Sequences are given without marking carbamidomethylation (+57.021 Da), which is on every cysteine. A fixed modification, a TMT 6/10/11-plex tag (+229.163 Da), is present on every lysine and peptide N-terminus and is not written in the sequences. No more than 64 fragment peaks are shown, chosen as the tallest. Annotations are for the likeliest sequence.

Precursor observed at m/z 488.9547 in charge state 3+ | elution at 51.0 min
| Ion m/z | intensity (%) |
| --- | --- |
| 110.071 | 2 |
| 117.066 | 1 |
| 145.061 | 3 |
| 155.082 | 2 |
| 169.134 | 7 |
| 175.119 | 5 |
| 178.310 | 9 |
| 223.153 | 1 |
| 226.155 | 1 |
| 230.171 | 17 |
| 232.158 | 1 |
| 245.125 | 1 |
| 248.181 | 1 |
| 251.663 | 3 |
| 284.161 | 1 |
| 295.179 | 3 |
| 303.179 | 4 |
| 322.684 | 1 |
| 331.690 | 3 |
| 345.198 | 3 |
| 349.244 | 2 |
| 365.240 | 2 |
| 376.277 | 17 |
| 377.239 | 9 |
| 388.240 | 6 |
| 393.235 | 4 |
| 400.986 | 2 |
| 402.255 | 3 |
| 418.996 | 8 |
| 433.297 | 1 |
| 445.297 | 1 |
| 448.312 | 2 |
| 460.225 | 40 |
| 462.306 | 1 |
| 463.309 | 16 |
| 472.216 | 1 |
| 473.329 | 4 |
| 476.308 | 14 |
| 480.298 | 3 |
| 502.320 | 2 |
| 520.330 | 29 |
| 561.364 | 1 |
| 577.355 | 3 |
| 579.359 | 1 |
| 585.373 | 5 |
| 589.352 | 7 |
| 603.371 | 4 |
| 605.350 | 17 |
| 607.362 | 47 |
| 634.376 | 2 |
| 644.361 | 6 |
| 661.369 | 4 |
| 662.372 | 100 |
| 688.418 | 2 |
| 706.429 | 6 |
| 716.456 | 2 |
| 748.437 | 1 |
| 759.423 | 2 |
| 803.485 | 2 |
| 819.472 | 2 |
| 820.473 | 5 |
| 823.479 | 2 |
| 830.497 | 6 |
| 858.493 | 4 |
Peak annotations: 376.277 (y1 +K), 463.309 (y2 +S), 232.158 (y2^2), 520.330 (y3 +G), 607.362 (y4 +S), 706.429 (y5 +V), 803.485 (y6 +P), 377.239 (b1 +F), 476.308 (b2 +V), 605.350 (b3 +E), 662.372 (b4 +G), 759.423 (b5 +P), 858.493 (b6 +V), 445.297 (y2-H2O), 223.153 (y2-H2O^2), 502.320 (y3-H2O), 251.663 (y3-H2O^2), 589.352 (y4-H2O), 295.179 (y4-H2O^2), 688.418 (y5-H2O), 644.361 (b4-H2O), 349.244 (a1), 448.312 (a2), 577.355 (a3), 634.376 (a4), 830.497 (a6), 117.066 (internal SG-CO), 145.061 (internal SG), 155.082 (internal GP), 284.161 (internal PVS), 230.171 (whole tag)
Shortlist: {"FVEGPVSGSK": "firm"}
Formula: C61[13C]8H111N13[15N]2O19
Calculated monoisotopic mass: 1463.8390 Da
Bond coverage: 9 of 9
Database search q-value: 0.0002
Order not shown by the fragments: none

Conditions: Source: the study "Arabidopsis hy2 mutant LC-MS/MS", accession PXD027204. Sample: Arabidopsis thaliana. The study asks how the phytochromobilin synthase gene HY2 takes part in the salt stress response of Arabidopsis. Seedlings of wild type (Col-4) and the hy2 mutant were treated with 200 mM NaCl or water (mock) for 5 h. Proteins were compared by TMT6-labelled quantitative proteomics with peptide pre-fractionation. Experimental condition: strain: Col-4; material: seedlings; genotype: wild type; medium: half-strength Murashige and Skoog, 1% sucrose, agar; fraction: 5. Proteolysis: trypsin. Acquisition details: instrument Orbitrap Fusion Lumos, fragmentation HCD.